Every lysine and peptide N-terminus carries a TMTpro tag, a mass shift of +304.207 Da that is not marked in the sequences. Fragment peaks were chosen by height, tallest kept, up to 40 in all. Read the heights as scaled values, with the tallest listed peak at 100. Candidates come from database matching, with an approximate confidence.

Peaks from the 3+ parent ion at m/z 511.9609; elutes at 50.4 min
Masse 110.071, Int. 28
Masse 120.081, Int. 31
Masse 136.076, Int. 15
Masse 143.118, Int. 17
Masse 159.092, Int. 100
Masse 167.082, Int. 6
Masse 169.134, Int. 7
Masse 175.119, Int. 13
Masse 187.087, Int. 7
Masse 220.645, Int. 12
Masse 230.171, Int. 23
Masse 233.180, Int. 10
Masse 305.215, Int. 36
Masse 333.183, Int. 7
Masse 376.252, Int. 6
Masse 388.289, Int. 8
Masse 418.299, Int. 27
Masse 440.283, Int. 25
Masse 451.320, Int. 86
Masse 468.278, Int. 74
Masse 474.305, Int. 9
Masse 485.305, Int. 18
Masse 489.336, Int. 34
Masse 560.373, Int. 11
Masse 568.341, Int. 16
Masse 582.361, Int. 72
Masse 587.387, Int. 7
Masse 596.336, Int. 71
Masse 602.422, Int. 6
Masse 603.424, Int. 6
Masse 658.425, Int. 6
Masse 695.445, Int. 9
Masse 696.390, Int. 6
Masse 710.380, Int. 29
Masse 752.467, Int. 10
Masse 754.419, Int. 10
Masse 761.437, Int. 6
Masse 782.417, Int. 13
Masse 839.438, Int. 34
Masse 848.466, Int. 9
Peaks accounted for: 451.320 y(1), 582.361 y(2), 695.445 y(3), 752.467 y(4), 468.278 b(1), 596.336 b(2), 782.417 b(3), 839.438 b(4), 440.283 a(1), 568.341 a(2), 754.419 a(3), 136.076 Y immonium, 159.092 W immonium, 305.215 whole tag
Best hit: YQWGIMK
Confidence: 99%
Also possible: none
PTMs: only the fixed ones
Elemental formula: C60[13C]14H114N12[15N]4O16S
Calculated mass: 1532.8671 Da
Error: -4.0 ppm
Share of listed intensity explained: 62%
Backbone bonds with an ion: 6 of 6
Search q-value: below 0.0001
Organism: Homo sapiens
Neutral mass: 1532.861 Da
Residues whose order the peaks leave open: none

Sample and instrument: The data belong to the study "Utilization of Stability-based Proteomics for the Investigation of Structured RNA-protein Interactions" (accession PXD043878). Sample organism: Homo sapiens. Experimental condition: strain: LNCaP; material: nuclear lysate. Proteolysis was carried out with trypsin. Instrument = Orbitrap Exploris 480; fragmentation = HCD.